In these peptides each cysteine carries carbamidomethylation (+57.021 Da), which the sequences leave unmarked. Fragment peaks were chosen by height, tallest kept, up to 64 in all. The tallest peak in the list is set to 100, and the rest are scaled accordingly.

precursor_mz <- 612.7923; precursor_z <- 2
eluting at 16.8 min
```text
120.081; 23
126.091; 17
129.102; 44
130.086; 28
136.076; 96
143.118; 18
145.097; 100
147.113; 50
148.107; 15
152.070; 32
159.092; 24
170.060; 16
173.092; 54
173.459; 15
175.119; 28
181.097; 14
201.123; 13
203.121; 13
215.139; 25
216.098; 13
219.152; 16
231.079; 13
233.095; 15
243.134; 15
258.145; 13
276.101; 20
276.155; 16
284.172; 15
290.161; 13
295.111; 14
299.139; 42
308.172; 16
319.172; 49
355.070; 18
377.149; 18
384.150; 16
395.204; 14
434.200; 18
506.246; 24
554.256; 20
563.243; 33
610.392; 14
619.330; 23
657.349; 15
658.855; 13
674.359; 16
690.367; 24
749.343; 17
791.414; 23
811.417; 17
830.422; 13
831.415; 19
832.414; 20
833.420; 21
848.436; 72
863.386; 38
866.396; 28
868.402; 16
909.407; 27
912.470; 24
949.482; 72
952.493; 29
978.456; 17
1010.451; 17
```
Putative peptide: AGM(+15.99)TGTALTEEK
Match confidence: fairly high
Not ruled out: SGMTGTALTEEK (very low)
Another sequence also explains some of the peaks.
Mods: oxidation on M3
Precursor error: -0.3 ppm
Annotated peaks, assuming the first:
- y1-H2O+, 129.102
- y1-NH3+, 130.086
- y1+, 147.113
- y2-H2O+, 258.145
- b3+, 276.101
- y2+, 276.155
- b4+, 377.149
- y4+, 506.246
- y5+, 619.330
- y6+, 690.367
- y7+, 791.414
- y8-H2O+, 830.422
- y8-NH3+, 831.415
- y8-NH3+ isotope, 832.414
- y8+, 848.436
- y9+, 949.482

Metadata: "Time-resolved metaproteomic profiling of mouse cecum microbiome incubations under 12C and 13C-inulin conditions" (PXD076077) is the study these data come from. The digestion used trypsin. The mass spectrometer used was Orbitrap Fusion, with HCD as the fragmentation method.